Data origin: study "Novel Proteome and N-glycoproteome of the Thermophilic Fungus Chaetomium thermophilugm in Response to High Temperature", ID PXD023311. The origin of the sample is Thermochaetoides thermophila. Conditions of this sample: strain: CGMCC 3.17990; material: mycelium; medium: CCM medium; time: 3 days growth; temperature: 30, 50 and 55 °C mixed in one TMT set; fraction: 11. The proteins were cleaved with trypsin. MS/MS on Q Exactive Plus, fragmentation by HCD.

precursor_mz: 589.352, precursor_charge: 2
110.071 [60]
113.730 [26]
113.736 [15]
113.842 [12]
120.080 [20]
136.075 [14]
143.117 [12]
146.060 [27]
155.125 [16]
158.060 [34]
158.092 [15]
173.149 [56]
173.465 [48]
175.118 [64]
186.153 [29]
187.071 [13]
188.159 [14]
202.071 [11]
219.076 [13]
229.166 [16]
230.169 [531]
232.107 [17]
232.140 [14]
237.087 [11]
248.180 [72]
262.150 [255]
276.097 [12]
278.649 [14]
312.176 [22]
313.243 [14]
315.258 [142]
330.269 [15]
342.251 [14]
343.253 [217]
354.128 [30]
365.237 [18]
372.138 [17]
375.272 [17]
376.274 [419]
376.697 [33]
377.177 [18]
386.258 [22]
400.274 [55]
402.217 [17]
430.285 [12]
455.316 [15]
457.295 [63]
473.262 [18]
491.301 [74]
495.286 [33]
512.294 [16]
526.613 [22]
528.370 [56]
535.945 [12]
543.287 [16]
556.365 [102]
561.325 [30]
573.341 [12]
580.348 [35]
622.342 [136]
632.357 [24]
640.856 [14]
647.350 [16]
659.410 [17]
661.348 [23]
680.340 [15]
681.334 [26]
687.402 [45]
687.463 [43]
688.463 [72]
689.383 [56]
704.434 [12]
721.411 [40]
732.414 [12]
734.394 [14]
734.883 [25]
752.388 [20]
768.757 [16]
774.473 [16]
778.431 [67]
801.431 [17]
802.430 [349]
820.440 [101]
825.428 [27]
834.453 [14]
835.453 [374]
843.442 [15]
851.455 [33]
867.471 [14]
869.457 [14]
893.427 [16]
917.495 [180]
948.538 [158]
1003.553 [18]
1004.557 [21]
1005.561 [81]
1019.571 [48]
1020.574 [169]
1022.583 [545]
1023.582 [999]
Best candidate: [+229.1629]-LGGVMDK[+229.1629]
Est. probability: 0.99
Lower-ranked matches: none
Formula: C46[13C]8H94N10[15N]2O14S; Theoretical neutral mass: 1176.6942 Da; Explained intensity: 39%; Cleavages seen: 6 of 6; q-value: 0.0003; Taxon: Chaetomium thermophilum; Order not shown by the fragments: none
Labelled peaks: 230.169 -> tag ion | 315.258 -> a(1) | 343.253 -> b(1) | 376.274 -> y(1) | 400.274 -> b(2) | 457.295 -> b(3) | 491.301 -> y(2) | 528.370 -> a(4) | 556.365 -> b(4) | 580.348 -> parent-H2O 2+ | 622.342 -> y(3) | 659.410 -> a(5) | 687.402 -> b(5) | 721.411 -> y(4) | 778.431 -> y(5) | 802.430 -> b(6) | 835.453 -> y(6)